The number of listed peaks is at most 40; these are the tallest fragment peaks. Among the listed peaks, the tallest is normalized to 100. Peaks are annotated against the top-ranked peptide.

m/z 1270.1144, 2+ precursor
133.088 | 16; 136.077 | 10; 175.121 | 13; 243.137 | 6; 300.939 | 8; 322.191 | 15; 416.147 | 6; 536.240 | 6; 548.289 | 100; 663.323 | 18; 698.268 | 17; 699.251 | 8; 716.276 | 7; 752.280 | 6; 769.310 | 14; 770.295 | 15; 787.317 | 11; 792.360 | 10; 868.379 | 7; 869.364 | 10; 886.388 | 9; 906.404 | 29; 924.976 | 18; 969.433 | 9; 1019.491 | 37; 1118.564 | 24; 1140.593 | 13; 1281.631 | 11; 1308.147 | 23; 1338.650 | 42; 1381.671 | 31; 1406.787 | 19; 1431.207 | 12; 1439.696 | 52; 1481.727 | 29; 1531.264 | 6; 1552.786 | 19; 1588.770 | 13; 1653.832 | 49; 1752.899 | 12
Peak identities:
- 136.077: Y immonium
- 175.121: y1
- 243.137: b2
- 322.191: y2
- 416.147: internal-DNDA
- 548.289: y4
- 663.323: y5
- 698.268: b6-H2O
- 699.251: b6-NH3
- 716.276: b6
- 769.310: b7-H2O
- 770.295: b7-NH3
- 787.317: b7
- 792.360: y6
- 868.379: b8-H2O
- 869.364: b8-NH3
- 886.388: b8
- 906.404: y7
- 969.433: b9-H2O
- 1019.491: y8
- 1118.564: y9
- 1281.631: y10
- 1338.650: y11
- 1439.696: y12
- 1552.786: y13
- 1653.832: y14
- 1752.899: y15
ID: ELEDNDAVTLTGYVLNEDPEFR - 0.99
Modified residues: none
Error: +15.0 ppm
Intensity explained: 74%
Bond coverage: 16 of 21
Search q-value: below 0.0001
Neutral mass: 2538.214 Da
Order not fixed by the main ion series: E1-L2, E3-D6, P19-E20

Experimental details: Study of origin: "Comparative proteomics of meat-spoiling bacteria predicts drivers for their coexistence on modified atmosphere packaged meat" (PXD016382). Experimental condition: material: bacterial cells; medium: meat simulation medium; time: exponential growth phase. Proteolysis: trypsin. Spectra were acquired by HCD fragmentation; the instrument was Q Exactive HF-X.